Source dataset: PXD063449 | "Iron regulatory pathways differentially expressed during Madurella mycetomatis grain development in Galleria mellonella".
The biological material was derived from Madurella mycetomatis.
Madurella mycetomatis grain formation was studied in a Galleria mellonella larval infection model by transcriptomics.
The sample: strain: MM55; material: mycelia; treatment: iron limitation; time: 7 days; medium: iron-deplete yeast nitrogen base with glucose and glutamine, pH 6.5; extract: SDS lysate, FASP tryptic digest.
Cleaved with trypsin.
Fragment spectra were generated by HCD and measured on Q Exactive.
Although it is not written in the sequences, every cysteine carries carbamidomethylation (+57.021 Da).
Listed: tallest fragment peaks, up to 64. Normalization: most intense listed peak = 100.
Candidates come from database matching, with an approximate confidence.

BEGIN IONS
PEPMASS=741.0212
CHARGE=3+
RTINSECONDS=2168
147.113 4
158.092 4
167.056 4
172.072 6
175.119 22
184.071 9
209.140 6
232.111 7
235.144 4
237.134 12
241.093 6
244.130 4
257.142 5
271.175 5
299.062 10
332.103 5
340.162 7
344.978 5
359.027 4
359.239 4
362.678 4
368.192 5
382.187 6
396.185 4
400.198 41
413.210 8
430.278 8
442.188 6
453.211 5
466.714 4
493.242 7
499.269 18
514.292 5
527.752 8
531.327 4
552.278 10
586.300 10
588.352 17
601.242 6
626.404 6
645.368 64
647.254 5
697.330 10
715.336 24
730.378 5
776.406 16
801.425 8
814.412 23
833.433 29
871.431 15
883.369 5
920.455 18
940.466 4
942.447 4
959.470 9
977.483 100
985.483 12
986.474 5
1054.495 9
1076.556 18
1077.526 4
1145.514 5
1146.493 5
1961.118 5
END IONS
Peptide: YVHVSEVGNCVGSGMGGTAALR, probability 99%
Modified residues: only the fixed ones
Bonds covered: 18 of 21
Source protein: Fatty acid synthase subunit alpha (MMYC01_208575, A0A175W1B6)
Position in protein: 1204-1225
Taxon: Madurella mycetomatis
Neutral mass: 2220.042 Da
Stretches of unproven order: Y1-H3, A20-L21
Peak assignments: 175.119 is y1 +R, 359.239 is y3 +AL, 430.278 is y4 +A, 531.327 is y5 +T, 588.352 is y6 +G, 645.368 is y7 +G, 776.406 is y8 +M, 833.433 is y9 +G, 920.455 is y10 +S, 977.483 is y11 +G, 1076.556 is y12 +V, 400.198 is b3 +YVH, 499.269 is b4 +V, 586.300 is b5 +S, 715.336 is b6 +E, 814.412 is b7 +V, 871.431 is b8 +G, 985.483 is b9 +N, 493.242 is b9²⁺, 1145.514 is b10 +C, 158.092 is y1-NH3, 271.175 is y2-NH3, 514.292 is y5-NH3, 959.470 is y11-H2O, 382.187 is b3-H2O, 697.330 is b6-H2O, 235.144 is a2, 172.072 is internal-GN, 209.140 is internal-VH-CO, 237.134 is internal-VH, 244.130 is internal-VGS, 332.103 is internal-GNC, 453.211 is internal-HVSE